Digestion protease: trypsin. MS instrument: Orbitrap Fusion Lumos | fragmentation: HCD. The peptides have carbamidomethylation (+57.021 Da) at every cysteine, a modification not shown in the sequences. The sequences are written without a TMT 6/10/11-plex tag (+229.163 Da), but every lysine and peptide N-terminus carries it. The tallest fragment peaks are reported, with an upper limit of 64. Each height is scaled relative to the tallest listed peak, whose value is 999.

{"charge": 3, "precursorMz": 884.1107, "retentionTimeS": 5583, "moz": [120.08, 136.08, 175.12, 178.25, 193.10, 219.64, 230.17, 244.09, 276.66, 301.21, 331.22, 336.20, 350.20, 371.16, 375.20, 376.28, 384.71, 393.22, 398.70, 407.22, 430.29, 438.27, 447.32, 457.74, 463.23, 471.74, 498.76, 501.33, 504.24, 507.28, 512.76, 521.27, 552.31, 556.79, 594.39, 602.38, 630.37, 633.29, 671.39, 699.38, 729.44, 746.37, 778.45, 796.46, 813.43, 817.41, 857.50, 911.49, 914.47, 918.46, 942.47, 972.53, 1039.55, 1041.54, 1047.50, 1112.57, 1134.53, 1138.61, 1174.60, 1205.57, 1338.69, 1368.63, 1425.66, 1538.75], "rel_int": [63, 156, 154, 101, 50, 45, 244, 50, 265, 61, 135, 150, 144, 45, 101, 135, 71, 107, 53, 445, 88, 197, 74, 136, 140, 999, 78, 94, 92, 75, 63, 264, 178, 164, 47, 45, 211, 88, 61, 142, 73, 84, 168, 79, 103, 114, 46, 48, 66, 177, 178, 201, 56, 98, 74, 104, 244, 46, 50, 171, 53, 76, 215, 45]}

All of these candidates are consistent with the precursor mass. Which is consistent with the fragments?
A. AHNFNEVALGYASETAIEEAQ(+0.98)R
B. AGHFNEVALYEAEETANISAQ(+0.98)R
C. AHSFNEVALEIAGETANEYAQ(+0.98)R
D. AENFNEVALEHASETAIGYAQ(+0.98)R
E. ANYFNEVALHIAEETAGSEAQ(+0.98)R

The peptide is AHNFNEVALGYASETAIEEAQ(+0.98)R (A).

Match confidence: 98%
Interpreted peaks:
120.08 Imm-F
136.08 Imm-Y
175.12 y1
219.64 b2^2
230.17 tag ion
244.09 NE internal
276.66 b3^2
301.21 b1
350.20 b4^2
375.20 y3
398.70 b5-17^2
407.22 b5^2
438.27 b2
463.23 b6-17^2
471.74 b6^2
504.24 y4
512.76 b7-17^2
521.27 b7^2
552.31 b3
556.79 b8^2
633.29 y5
671.39 a4
699.38 b4
746.37 y6
813.43 b5
817.41 y7
914.47 a6
918.46 y8
942.47 b6
1041.54 b7
1047.50 y9
1112.57 b8
1134.53 y10
1205.57 y11
1368.63 y12
1425.66 y13
1538.75 y14